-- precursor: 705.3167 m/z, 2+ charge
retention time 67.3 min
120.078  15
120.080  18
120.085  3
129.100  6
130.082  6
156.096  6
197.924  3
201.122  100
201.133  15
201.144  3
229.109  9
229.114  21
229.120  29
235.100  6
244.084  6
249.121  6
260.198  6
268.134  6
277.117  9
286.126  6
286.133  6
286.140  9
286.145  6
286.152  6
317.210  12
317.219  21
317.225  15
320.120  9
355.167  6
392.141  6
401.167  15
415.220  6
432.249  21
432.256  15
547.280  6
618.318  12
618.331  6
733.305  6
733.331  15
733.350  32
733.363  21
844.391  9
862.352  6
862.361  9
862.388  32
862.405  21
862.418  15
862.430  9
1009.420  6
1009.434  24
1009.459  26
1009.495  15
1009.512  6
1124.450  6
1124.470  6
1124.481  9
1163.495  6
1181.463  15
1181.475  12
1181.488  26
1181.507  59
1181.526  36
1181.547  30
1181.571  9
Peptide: DLGDFEDADDGLK - 99%
Modifications: none
Elemental formula: C59H88N14O26
Precursor error: +13.8 ppm
Explained intensity: 39%
Bond coverage: 10 of 12
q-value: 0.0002
From protein: Photosystem II reaction center W protein, chloroplastic (psbW, Q9SPI9)
Location: 102-114
Taxon: Chlamydomonas reinhardtii
Residues the ladder does not order: D1-L2, L12-K13
Peak identities:
120.078  15 = none
120.080  18 = immonium F
120.085  3 = none
129.100  6 = none
130.082  6 = none
156.096  6 = none
197.924  3 = none
201.122  100 = a2
201.133  15 = none
201.144  3 = none
229.109  9 = none
229.114  21 = none
229.120  29 = b2
235.100  6 = none
244.084  6 = none
249.121  6 = none
260.198  6 = y2
268.134  6 = b3-H2O
277.117  9 = none
286.126  6 = none
286.133  6 = none
286.140  9 = b3
286.145  6 = none
286.152  6 = none
317.210  12 = none
317.219  21 = y3
317.225  15 = none
320.120  9 = none
355.167  6 = none
392.141  6 = none
401.167  15 = b4
415.220  6 = y4-NH3
432.249  21 = y4
432.256  15 = none
547.280  6 = y5
618.318  12 = y6
618.331  6 = none
733.305  6 = none
733.331  15 = y7
733.350  32 = none
733.363  21 = none
844.391  9 = none
862.352  6 = none
862.361  9 = none
862.388  32 = y8
862.405  21 = none
862.418  15 = none
862.430  9 = none
1009.420  6 = none
1009.434  24 = none
1009.459  26 = y9
1009.495  15 = none
1009.512  6 = none
1124.450  6 = none
1124.470  6 = y10
1124.481  9 = none
1163.495  6 = y11-H2O
1181.463  15 = none
1181.475  12 = none
1181.488  26 = y11
1181.507  59 = none
1181.526  36 = none
1181.547  30 = none
1181.571  9 = none

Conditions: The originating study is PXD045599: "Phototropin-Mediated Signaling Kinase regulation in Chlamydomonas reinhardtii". The origin of the sample is Chlamydomonas reinhardtii. The enzyme used for digestion was trypsin. For these measurements the instrument was TripleTOF 5600.